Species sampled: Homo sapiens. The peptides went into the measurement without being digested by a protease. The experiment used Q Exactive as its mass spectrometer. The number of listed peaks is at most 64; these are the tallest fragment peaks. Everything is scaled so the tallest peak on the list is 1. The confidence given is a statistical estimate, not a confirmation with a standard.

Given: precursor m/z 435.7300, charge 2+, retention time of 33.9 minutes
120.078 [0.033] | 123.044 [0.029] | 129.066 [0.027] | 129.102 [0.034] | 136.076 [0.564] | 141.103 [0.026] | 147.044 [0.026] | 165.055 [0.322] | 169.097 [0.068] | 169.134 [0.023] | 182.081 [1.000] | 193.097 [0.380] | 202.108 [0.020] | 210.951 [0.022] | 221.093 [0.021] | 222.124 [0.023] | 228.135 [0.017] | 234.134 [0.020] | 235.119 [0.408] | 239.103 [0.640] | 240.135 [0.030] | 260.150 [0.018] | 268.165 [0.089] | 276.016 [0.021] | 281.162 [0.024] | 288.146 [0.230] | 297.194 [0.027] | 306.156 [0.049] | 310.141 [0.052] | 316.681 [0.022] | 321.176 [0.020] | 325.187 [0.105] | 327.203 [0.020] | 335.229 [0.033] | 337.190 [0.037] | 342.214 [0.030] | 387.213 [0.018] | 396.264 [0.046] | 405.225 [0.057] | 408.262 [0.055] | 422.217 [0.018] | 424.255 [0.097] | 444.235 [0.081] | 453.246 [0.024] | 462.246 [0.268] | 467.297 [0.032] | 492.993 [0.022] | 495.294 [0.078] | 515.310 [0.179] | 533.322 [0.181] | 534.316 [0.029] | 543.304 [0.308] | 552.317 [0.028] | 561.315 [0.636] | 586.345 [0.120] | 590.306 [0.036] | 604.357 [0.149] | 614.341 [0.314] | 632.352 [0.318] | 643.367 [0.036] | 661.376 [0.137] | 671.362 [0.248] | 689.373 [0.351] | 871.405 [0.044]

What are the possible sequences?
HPAVGVAGY
How sure: firm, 99%
Other contenders: none

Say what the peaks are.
[(182.081, "y1+"), (239.103, "y2+"), (310.141, "y3+"), (235.119, "b2+"), (306.156, "b3+"), (405.225, "b4+"), (462.246, "b5+"), (561.315, "b6+"), (281.162, "b6++"), (632.352, "b7+"), (316.681, "b7++"), (689.373, "b8+"), (221.093, "y2-H2O+"), (288.146, "b3-H2O+"), (387.213, "b4-H2O+"), (444.235, "b5-H2O+"), (543.304, "b6-H2O+"), (614.341, "b7-H2O+"), (671.362, "b8-H2O+"), (533.322, "a6+"), (604.357, "a7+"), (661.376, "a8+"), (129.066, "AG internal"), (141.103, "PA-CO internal"), (169.097, "PA internal"), (228.135, "AVG internal"), (268.165, "PAV internal"), (325.187, "PAVG internal"), (327.203, "AVGV internal"), (424.255, "PAVGV internal"), (495.294, "PAVGVA internal"), (136.076, "imm Y")]

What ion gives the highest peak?
The peak at m/z 182.081 is assigned to y1+, which represents the last residue (Y), charge 1+.

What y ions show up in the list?
y1, y2 and y3.

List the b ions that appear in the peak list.
b2, b3, b4, b5, b6, b7 and b8.